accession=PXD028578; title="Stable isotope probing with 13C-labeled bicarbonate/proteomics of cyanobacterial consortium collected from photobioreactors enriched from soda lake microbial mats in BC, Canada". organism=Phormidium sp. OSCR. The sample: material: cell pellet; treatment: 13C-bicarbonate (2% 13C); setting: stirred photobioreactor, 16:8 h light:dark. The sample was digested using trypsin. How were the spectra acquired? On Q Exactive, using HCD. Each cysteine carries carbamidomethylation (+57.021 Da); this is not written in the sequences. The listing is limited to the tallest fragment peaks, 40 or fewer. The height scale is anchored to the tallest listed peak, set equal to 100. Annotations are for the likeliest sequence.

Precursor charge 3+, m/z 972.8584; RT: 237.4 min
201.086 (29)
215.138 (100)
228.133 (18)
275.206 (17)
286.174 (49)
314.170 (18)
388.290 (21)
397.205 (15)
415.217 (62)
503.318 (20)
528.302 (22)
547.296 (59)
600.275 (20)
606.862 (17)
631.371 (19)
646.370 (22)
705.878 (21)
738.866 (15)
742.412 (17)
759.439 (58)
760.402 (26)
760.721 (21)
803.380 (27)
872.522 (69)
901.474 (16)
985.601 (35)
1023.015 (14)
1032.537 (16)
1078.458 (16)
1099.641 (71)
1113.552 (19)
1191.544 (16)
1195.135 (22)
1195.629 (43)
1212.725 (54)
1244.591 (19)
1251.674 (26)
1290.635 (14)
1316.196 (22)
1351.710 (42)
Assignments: 275.206 y2 | 388.290 y3 | 503.318 y4 | 631.371 y5 | 759.439 y6 | 872.522 y7 | 985.601 y8 | 1099.641 y9 | 1212.725 y10 | 606.862 y10 2+ | 1195.135 y21 2+ | 1251.674 y22 2+ | 1316.196 y23 2+ | 1351.710 y24 2+ | 901.474 y24 3+ | 215.138 b2 | 286.174 b3 | 415.217 b4 | 528.302 b5 | 1290.635 b12 | 738.866 b14 2+ | 803.380 b15 2+ | 1023.015 b19 2+ | 742.412 y6-NH3 | 397.205 b4-H2O | 201.086 internal AE | 228.133 internal LN | 314.170 internal LAE | 1195.629 y21 2+ 13C
Potential peptides:
1) TLAEIDSDKLGFADEVLNLIQQDLKK (near certain, 99%)
Elemental formula: C129H214N32O44; Precursor mass error: +1.4 ppm; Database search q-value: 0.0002; Order not fixed by the main ion series: T1-L2, D6-F12, A13-D14